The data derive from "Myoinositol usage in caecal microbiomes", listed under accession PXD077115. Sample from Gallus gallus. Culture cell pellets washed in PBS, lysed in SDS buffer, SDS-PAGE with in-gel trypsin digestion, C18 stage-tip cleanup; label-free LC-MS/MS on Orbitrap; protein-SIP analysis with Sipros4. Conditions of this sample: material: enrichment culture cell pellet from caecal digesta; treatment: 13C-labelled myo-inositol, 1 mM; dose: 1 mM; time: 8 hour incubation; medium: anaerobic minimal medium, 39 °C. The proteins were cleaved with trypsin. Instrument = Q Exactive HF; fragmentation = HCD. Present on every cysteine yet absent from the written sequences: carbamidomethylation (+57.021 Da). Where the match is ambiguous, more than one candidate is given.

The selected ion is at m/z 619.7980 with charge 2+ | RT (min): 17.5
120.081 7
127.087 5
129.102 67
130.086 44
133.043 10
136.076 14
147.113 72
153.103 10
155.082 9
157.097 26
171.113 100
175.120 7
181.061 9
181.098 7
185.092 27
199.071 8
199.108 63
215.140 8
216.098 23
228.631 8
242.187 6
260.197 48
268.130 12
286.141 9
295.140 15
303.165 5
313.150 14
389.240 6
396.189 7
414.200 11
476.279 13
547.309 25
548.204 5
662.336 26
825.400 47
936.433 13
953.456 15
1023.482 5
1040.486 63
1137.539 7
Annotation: {"y1+": 147.113, "y2+": 260.197, "y3+": 389.240, "y4+": 476.279, "y5+": 547.309, "y6+": 662.336, "y7+": 825.400, "y8+": 953.456, "y9+": 1040.486, "y10+": 1137.539, "b2+": 199.108, "b3+": 286.141, "b4+": 414.200, "y1-H2O+": 129.102, "y1-NH3+": 130.086, "y2-H2O+": 242.187, "y8-NH3+": 936.433, "b2-H2O+": 181.098, "b3-H2O+": 268.130, "b4-H2O+": 396.189, "a2+": 171.113, "internal PS-CO": 157.097, "internal PS": 185.092, "internal SQ": 216.098, "internal PSQ-H2O": 295.140, "internal PSQ": 313.150, "immonium Y": 136.076}
Peptide candidates:
* TPSQYDASELK, probability 99%
Modified residues: none | Formula: C53H83N13O21 | Monoisotopic mass: 1237.5826 Da | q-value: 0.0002 | Protein: Annexin A2 (ANXA2, P17785) | Organism: Gallus gallus